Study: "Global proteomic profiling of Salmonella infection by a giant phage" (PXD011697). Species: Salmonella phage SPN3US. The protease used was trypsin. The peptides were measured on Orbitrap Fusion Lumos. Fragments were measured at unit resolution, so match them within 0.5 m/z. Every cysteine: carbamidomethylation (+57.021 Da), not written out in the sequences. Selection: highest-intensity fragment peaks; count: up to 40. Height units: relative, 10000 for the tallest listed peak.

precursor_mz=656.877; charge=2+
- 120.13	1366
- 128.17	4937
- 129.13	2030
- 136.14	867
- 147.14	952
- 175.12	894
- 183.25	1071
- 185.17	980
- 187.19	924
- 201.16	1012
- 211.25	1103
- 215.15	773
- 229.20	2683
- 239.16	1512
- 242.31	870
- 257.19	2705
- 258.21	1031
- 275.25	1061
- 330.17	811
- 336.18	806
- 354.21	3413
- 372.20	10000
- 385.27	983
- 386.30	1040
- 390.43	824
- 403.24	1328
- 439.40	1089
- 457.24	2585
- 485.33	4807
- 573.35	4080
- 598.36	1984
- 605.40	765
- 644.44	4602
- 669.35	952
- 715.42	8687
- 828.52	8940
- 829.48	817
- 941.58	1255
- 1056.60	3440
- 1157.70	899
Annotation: y1 (147.14) | y2 (275.25) | y3 (403.24) | y5 (573.35) | y6 (644.44) | y7 (715.42) | y8 (828.52) | y9 (941.58) | y10 (1056.60) | y11 (1157.70) | b2 (257.19) | b3 (372.20) | b4 (485.33) | b5 (598.36) | b6 (669.35) | y3-H2O (385.27) | y3-NH3 (386.30) | b2-H2O (239.16) | b3-H2O (354.21) | a1 (128.17) | a2 (229.20) | a4 (457.24) | y8 iso1 (829.48)
Assignment: (+42.01)-LTDILAAGLQQK
Estimated confidence: 0.90
Formula: C58H101N15O19 | Calculated monoisotopic mass: 1311.7398 Da | Matched intensity: 81% | Bond coverage: 10 of 11 | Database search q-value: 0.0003 | Order taken from the database: G8-L9